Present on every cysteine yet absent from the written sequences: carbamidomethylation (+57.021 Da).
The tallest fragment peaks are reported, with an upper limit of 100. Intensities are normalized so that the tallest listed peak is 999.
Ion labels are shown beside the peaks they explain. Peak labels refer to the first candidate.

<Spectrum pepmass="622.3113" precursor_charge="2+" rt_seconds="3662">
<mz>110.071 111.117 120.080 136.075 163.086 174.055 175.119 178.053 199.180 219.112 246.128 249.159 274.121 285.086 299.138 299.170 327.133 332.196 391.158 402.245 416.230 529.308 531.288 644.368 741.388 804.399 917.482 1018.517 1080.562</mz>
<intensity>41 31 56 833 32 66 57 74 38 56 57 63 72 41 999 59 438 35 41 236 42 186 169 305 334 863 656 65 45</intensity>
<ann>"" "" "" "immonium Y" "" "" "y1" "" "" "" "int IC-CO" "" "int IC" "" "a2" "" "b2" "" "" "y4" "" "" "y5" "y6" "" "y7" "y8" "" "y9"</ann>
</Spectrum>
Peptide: YYICLEGVAR
Certainty: secure
Formula: C56H86N14O16S; Intensity explained: 79%; Backbone bonds with an ion: 7 of 9; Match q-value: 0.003; Observed mass: 1242.608 Da; Residues whose order the peaks leave open: G7-A9

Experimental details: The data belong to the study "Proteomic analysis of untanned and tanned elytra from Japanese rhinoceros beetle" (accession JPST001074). Experimental condition: material: elytra; time: tanned elytra stage; method: TripleTOF 5600. Peptides were generated by digestion with trypsin.